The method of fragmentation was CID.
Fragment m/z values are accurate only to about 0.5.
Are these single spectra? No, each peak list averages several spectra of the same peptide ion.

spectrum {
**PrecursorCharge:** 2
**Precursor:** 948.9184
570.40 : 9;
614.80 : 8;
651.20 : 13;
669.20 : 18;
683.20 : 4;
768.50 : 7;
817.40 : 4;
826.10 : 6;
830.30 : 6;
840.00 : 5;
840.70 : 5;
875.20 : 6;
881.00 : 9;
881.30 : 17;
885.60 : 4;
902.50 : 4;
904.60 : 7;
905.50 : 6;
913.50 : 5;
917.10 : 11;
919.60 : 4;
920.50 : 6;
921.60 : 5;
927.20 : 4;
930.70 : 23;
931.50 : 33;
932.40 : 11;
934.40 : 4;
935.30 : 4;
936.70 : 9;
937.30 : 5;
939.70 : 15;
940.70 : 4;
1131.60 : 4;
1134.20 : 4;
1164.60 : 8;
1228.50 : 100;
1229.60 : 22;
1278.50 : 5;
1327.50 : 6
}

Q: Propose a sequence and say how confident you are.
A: VFDSGYPWDM[Oxidation]IFM[Oxidation]TR
Confidence: 0.99

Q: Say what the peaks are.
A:
m/z 570.40: y4
m/z 614.80: y9^2
m/z 651.20: b6-18
m/z 669.20: b6
m/z 683.20: y5
m/z 768.50: y12^2
m/z 830.30: y6
m/z 934.40: b8-18
m/z 939.70: precursor-18^2
m/z 1228.50: y9
m/z 1229.60: y9 M+1
m/z 1327.50: b11

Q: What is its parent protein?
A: Flavin-containing monooxygenase 1 (Fmo1, P36365), residues 224 to 238.

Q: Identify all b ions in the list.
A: b6 and b11.